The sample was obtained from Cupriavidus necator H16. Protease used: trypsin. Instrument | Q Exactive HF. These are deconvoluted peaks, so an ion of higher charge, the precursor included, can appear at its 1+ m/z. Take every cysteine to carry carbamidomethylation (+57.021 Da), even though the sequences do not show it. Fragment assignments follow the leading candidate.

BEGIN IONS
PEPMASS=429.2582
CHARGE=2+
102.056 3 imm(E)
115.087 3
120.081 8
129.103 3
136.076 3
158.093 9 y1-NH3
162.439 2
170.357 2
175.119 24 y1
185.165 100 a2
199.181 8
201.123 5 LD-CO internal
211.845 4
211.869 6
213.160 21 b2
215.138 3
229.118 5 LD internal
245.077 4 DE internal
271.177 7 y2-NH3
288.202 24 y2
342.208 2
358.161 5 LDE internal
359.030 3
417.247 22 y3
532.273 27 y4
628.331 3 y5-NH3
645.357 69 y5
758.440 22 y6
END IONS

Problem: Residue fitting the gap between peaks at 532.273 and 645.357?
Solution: The gap comes to 113.084. The residue that fits is leucine or isoleucine (L/I), residue mass 113.084.

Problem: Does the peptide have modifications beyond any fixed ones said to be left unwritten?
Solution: No.

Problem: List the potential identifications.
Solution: VLLDELR
Confidence in the match: near certain

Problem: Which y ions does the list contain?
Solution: y1, y2, y3, y4, y5 and y6.

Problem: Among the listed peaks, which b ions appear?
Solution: b2.

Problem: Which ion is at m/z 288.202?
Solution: The peak at m/z 288.202 is the ion y2, which here means the last 2 residues (LR), charge 1+.